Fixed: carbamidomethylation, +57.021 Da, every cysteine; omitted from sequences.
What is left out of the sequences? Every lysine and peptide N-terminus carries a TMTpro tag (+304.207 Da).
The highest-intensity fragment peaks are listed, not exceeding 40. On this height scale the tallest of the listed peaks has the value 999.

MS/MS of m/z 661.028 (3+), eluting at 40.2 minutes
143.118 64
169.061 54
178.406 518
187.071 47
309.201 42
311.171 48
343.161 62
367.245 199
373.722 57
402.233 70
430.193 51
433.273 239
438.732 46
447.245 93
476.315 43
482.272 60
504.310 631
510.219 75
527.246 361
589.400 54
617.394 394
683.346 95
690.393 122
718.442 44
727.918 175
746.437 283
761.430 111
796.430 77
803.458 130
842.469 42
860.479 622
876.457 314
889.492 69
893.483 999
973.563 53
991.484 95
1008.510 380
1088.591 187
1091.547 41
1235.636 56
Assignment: QALEGGIDPLRPPEAN
Conf.: 99%
Mods: only the fixed ones
Chemical formula: C80[13C]7H142N22[15N]2O28
Calculated mass: 1980.0601 Da
Cleavages seen: 13 of 15
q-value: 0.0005
Species: Homo sapiens
Order not shown by the fragments: P13-E14, A15-N16
Assigned peaks: 187.071 is y2-NH3; 343.161 is internal GGID; 367.245 is internal PLR; 430.193 is y4; 433.273 is b1; 438.732 is y8-NH3++; 447.245 is y8++; 476.315 is a2; 482.272 is internal DPLR; 504.310 is b2; 510.219 is y5-NH3; 527.246 is y5; 589.400 is a3; 617.394 is b3; 683.346 is y6; 690.393 is internal PLRPPE; 718.442 is a4; 727.918 is b11++; 746.437 is b4; 796.430 is y7; 803.458 is b5; 842.469 is b6-H2O; 860.479 is b6; 876.457 is y8-NH3; 889.492 is b14++; 893.483 is y8; 973.563 is b7; 991.484 is y9-NH3; 1008.510 is y9; 1088.591 is b8; 1235.636 is y12

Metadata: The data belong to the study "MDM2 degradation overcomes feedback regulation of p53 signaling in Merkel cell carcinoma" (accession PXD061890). Source species: Homo sapiens. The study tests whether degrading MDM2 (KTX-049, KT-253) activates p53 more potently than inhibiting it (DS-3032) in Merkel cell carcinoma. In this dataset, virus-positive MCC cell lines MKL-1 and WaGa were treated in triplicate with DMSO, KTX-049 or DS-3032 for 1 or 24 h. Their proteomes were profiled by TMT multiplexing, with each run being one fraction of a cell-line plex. Cells lysed in 8 M urea/EPPS, reduced (TCEP), alkylated (iodoacetamide), methanol-chloroform precipitated, trypsin digested, TMT labelled and fractionated; analysed on Orbitrap Fusion Lumos. Protease for the digest: trypsin. Fragment spectra were generated by HCD and measured on Orbitrap Fusion Lumos.